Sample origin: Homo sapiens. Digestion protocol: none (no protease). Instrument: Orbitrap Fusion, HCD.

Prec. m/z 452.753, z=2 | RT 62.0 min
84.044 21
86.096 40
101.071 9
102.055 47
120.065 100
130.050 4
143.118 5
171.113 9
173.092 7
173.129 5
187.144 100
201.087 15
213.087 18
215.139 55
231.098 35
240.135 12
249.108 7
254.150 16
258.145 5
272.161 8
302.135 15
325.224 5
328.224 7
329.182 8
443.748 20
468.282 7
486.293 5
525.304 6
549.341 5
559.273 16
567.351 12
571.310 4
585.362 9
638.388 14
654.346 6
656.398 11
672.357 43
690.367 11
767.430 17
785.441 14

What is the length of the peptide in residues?
9 residues.

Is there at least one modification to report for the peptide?
Negative.

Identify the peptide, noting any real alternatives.
* TLIGTVAET	secure

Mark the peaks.
120.065 y_1 | 249.108 y_2 | 690.367 y_7 | 215.139 b_2 | 328.224 b_3 | 486.293 b_5 | 585.362 b_6 | 656.398 b_7 | 785.441 b_8 | 102.055 y_1-H2O | 231.098 y_2-H2O | 302.135 y_3-H2O | 559.273 y_6-H2O | 672.357 y_7-H2O | 468.282 b_5-H2O | 567.351 b_6-H2O | 638.388 b_7-H2O | 767.430 b_8-H2O | 187.144 a_2 | 443.748 precursor-H2O++ | 143.118 int IG-CO | 171.113 int IG | 173.092 int AE-CO | 201.087 int AE | 240.135 int GTV-H2O | 254.150 int IGT-H2O | 258.145 int GTV | 272.161 int IGT | 329.182 int GTVA | 84.044 imm. E-H2O | 86.096 imm. L/I

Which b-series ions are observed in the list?
b2, b3, b5, b6, b7 and b8.

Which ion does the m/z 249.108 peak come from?
m/z 249.108 corresponds to y_2, i.e. the last 2 residues (ET), charge 1+.

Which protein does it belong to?
Germinal-center associated nuclear protein (MCM3AP, O60318), residues 594 to 602.

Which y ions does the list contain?
y1, y2 and y7.